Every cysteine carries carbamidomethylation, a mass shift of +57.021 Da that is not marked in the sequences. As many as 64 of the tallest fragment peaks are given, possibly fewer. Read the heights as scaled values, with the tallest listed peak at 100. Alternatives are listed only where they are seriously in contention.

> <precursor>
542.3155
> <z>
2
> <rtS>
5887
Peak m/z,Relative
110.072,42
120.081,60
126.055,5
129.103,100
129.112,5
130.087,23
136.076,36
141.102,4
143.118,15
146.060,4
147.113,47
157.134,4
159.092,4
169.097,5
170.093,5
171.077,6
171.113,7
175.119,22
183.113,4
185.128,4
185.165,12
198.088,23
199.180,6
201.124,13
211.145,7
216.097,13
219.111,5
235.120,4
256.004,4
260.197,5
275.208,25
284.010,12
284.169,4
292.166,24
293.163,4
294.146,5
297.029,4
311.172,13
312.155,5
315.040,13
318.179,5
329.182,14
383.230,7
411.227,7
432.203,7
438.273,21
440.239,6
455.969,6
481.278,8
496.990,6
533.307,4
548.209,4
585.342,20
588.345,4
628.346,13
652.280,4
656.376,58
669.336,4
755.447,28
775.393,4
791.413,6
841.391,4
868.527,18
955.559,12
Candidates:
1. QSLVAFYKK | confident
PTMs: none; Chemical formula: C52H82N12O13; Calculated monoisotopic mass: 1082.6124 Da; Bonds covered: 8 of 8; Protein match: Unhealthy ribosome biogenesis protein 2 homolog (URB2, Q14146); Organism: Homo sapiens; Residues whose order the peaks leave open: none
Interpreted peaks: 129.103 is y1-H2O | 120.081 is F immonium | 656.376 is y5 | 147.113 is y1 | 136.076 is Y immonium | 755.447 is y6 | 275.208 is y2 | 292.166 is internal-YK | 198.088 is b2-H2O | 130.087 is y1-NH3 | 438.273 is y3 | 585.342 is y4 | 868.527 is y7 | 143.118 is internal-VA-CO | 329.182 is b3 | 216.097 is b2 | 628.346 is b6-H2O | 311.172 is b3-H2O | 201.124 is internal-SL | 955.559 is y8 | 481.278 is b5-H2O | 411.227 is b4-NH3 | 171.113 is internal-VA | 791.413 is b7-H2O | 318.179 is internal-VAF | 312.155 is b3-NH3 | 219.111 is internal-AF | 533.307 is precursor-H2O(2+) | 183.113 is internal-SL-H2O

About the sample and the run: This sample is of Homo sapiens origin. Proteolysis was carried out with trypsin. The technique used to fragment the peptides was HCD.